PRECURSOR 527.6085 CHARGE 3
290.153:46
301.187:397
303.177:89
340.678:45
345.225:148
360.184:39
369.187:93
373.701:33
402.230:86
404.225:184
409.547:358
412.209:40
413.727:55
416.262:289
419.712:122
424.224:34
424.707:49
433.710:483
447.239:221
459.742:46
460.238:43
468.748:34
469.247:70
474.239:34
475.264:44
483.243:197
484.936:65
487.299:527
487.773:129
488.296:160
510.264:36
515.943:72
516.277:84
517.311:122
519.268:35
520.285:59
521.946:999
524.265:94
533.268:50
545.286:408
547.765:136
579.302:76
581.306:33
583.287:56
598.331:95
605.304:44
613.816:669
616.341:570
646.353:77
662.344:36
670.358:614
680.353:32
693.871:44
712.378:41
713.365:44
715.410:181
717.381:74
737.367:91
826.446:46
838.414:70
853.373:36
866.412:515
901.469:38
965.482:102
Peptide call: GHRVETGEVEAALGR - 99%
PTMs: none | Calculated mass: 1579.8067 Da | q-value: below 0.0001 | From protein: Non-ribosomal peptide synthetase (MXAN_4296, Q1D4F2) | Species: Myxococcus xanthus
What each peak is: 345.225 is y3 | 416.262 is y4 | 487.299 is y5 | 616.341 is y6 | 715.410 is y7 | 901.469 is y9 | 693.871 is y13(2+) | 579.302 is b5 | 290.153 is b5(2+) | 680.353 is b6 | 340.678 is b6(2+) | 737.367 is b7 | 369.187 is b7(2+) | 866.412 is b8 | 433.710 is b8(2+) | 965.482 is b9 | 483.243 is b9(2+) | 547.765 is b10(2+) | 583.287 is b11(2+) | 598.331 is y6-H2O | 826.446 is y8-H2O | 413.727 is y8-H2O(2+) | 360.184 is b7-H2O(2+) | 424.707 is b8-H2O(2+) | 474.239 is b9-H2O(2+) | 838.414 is a8

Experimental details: Taxon: Myxococcus xanthus DK 1622. Sample details: strain: DK1622 background; material: cells. Proteolysis: trypsin. Precursors were fragmented using HCD; instrument: Orbitrap Exploris 480.